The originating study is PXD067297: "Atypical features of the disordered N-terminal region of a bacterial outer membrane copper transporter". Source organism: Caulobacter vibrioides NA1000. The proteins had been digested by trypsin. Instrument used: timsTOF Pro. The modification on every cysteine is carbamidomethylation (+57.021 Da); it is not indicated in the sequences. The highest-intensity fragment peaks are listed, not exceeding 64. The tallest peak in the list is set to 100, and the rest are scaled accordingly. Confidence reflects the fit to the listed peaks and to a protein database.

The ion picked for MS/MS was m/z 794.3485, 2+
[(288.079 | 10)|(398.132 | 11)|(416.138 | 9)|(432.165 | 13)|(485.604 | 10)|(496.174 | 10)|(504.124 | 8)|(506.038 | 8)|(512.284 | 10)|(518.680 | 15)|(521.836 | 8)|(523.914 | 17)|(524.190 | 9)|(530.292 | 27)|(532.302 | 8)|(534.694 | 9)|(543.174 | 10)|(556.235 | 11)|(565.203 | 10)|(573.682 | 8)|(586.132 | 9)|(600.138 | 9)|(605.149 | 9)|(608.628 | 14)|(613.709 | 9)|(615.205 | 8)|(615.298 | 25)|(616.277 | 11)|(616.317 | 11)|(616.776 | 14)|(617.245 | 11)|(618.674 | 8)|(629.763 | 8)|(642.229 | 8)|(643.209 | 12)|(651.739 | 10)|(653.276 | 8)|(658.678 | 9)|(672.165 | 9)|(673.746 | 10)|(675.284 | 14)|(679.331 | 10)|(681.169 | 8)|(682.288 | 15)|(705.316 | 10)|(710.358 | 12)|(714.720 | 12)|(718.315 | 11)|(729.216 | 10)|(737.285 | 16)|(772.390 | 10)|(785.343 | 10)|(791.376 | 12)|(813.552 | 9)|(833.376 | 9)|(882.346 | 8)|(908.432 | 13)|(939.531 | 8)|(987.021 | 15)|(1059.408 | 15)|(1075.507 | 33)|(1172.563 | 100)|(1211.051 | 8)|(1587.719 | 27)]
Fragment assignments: 1172.563 -> y11+, 1075.507 -> y10+, 530.292 -> y5+, 615.298 -> y12++, 398.132 -> b5-H2O+, 679.331 -> y14++, 785.343 -> parent-H2O++, 288.079 -> b3+, 512.284 -> y5-H2O+, 416.138 -> b5+
Proposed sequence: DDGAGPPADFDPAQSK
Estimated confidence: 90%
PTMs: none; Monoisotopic mass: 1586.6849 Da; Matched intensity: 29%; Backbone bonds with an ion: 6 of 15; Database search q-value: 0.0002; Taxon: Caulobacter vibrioides; Neutral mass: 1586.682 Da; Stretches of unproven order: P7-D11, P12-K16